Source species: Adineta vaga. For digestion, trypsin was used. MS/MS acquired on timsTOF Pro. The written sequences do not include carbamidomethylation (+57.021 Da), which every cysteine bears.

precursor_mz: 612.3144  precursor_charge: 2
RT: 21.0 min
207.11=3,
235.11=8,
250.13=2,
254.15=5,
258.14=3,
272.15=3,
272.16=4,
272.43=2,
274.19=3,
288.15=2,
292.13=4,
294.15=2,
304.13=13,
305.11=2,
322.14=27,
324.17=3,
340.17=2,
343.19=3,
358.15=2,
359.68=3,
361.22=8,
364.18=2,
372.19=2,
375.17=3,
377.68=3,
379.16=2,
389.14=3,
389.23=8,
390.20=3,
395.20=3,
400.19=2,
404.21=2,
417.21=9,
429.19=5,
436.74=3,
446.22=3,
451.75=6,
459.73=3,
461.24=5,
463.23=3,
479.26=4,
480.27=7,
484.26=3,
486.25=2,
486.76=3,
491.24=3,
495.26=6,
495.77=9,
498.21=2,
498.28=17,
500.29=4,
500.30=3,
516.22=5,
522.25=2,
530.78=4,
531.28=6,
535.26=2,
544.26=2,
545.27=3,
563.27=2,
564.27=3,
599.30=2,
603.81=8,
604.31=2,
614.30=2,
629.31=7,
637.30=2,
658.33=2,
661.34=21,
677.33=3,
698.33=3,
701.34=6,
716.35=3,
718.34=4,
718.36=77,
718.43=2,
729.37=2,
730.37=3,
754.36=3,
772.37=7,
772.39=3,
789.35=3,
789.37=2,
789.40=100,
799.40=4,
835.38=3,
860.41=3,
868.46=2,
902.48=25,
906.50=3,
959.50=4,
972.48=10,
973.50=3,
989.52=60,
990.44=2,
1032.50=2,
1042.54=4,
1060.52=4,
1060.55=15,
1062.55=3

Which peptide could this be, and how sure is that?
YASLAGYHSVR (almost certain)

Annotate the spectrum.
274.19 [y2], 361.22 [y3], 498.28 [y4], 661.34 [y5], 718.36 [y6], 789.40 [y7], 395.20 [y7++], 902.48 [y8], 451.75 [y8++], 989.52 [y9], 495.26 [y9++], 1060.55 [y10], 530.78 [y10++], 235.11 [b2], 322.14 [b3], 480.27 [y4-H2O], 701.34 [y6-NH3], 772.37 [y7-NH3], 972.48 [y9-NH3], 486.25 [y9-H2O++], 1042.54 [y10-H2O], 304.13 [b3-H2O], 417.21 [b4-H2O], 545.27 [b6-H2O], 294.15 [a3], 254.15 [ASL-H2O internal], 272.16 [ASL internal], 292.13 [AGY internal], 324.17 [HSV internal], 343.19 [ASLA internal], 358.15 [GYH internal], 429.19 [AGYH internal]

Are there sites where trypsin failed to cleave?
No missed sites.

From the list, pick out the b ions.
b2 and b3.

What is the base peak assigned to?
The peak at m/z 789.40 belongs to y7, i.e. the last 7 residues (AGYHSVR), charge 1+.